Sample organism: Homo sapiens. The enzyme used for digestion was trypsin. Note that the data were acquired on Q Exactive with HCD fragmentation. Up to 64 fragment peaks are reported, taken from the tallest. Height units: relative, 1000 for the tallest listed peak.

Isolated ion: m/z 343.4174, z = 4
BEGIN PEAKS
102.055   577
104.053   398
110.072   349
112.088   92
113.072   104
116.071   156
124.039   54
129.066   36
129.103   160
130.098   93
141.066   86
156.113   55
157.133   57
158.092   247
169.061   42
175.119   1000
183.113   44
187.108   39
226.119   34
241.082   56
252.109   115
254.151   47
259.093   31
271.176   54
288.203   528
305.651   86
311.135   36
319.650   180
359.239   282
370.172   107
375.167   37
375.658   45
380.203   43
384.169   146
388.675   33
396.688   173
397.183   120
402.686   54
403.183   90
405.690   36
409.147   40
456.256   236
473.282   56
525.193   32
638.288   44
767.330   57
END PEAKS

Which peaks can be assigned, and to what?
175.12 y1 | 288.20 y2 | 359.24 y3 | 473.28 y4 | 380.20 b3 | 638.29 b5 | 319.65 b5++ | 767.33 b6 | 384.17 b6++ | 158.09 y1-NH3 | 271.18 y2-NH3 | 456.26 y4-NH3 | 226.12 b2-NH3 | 113.07 b2-H2O++ | 311.14 b5-NH3++ | 375.17 b6-H2O++ | 375.66 b6-NH3++ | 241.08 int(EE-H2O) | 252.11 int(NH) | 259.09 int(EE) | 525.19 int(HEEE) | 102.06 imm(E) | 104.05 imm(M) | 110.07 imm(H) | 112.09 imm(R-NH3)

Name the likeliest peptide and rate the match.
- KNHEEEMNALR, 99%